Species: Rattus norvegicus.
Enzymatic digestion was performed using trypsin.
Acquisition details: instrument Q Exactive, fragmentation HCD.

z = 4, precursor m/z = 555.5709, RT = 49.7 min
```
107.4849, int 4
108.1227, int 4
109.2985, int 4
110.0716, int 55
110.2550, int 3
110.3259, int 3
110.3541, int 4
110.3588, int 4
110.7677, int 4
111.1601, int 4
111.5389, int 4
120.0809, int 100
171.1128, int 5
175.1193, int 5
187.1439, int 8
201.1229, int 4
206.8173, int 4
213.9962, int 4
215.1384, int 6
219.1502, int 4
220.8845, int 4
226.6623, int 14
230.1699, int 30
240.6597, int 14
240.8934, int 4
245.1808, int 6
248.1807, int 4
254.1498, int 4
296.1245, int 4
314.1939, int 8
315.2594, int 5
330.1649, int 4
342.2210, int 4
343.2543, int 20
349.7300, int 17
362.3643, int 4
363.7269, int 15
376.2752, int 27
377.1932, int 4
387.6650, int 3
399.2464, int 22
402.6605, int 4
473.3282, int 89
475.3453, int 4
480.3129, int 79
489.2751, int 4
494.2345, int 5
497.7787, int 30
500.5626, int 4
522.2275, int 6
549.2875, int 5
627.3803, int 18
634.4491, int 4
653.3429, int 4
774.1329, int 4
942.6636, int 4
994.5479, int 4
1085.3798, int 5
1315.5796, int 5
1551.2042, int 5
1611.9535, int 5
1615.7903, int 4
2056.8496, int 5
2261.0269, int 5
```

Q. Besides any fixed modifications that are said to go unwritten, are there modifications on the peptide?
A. Yes, a TMT 6/10/11-plex tag on the N-terminus and a TMT 6/10/11-plex tag on K16.

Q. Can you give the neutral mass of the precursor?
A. (m/z − 1.00728) × 4 = 2218.254 Da.

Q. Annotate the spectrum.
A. 376.2752 y1+ +K[+229.1629] | 473.3282 y2+ +P | 994.5479 y7+ | 497.7787 y7++ | 343.2543 b1+ +[+229.1629]-L | 480.3129 b2+ +H | 240.6597 b2++ | 627.3803 b3+ +F | 314.1939 b3++ | 363.7269 b4++ +V | 399.2464 b5++ +A | 315.2594 a1+ | 171.1128 internal VA | 187.1439 internal TL-CO | 201.1229 internal VT | 215.1384 internal TL | 330.1649 internal TLD | 522.2275 internal PDTAH | 110.0716 imm(H) | 120.0809 imm(F) | 230.1699 intact tag

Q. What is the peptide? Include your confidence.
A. [+229.1629]-LHFVAVTLDPDTAHPK[+229.1629]
How sure: high, 99%

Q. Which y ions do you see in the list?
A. y1, y2 and y7.